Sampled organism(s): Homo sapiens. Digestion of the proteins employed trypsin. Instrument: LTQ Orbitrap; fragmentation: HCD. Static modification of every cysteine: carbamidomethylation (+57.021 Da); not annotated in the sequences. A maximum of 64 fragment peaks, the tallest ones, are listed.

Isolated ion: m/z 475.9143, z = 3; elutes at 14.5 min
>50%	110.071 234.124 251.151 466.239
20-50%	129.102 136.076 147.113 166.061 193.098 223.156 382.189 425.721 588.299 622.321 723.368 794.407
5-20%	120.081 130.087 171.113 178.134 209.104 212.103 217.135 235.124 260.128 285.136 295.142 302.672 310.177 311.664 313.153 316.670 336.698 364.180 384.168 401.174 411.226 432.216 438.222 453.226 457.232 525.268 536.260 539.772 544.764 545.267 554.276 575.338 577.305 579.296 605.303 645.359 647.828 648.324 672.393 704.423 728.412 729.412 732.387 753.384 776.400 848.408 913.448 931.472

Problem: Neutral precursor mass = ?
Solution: 1424.721 Da; that is (m/z − 1.00728) times 3.

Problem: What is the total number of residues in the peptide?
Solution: A total of 12 residues.

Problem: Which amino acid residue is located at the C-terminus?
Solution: That is lysine (K).

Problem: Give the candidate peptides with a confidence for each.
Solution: LHPFHATPNTYK (high)

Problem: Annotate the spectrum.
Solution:
110.071  H immonium
120.081  F immonium
129.102  y1-H2O
130.087  y1-NH3
136.076  Y immonium
147.113  y1
209.104  int(HA)
212.103  int(PN)
223.156  a2
251.151  b2
285.136  int(FH)
295.142  int(TPN-H2O)
310.177  y2
311.664  y5++
313.153  int(TPN)
316.670  b5++
382.189  int(HPF)
411.226  y3
438.222  y11+++
453.226  int(PFHA)
457.232  y8-H2O++
466.239  y8++
525.268  y4
539.772  y9++
554.276  int(PFHAT)
579.296  y10-H2O++
588.299  y10++
622.321  y5
647.828  y11-H2O++
648.324  y11-H2O++ iso1
723.368  y6
776.400  y7-H2O
794.407  y7
913.448  y8-H2O
931.472  y8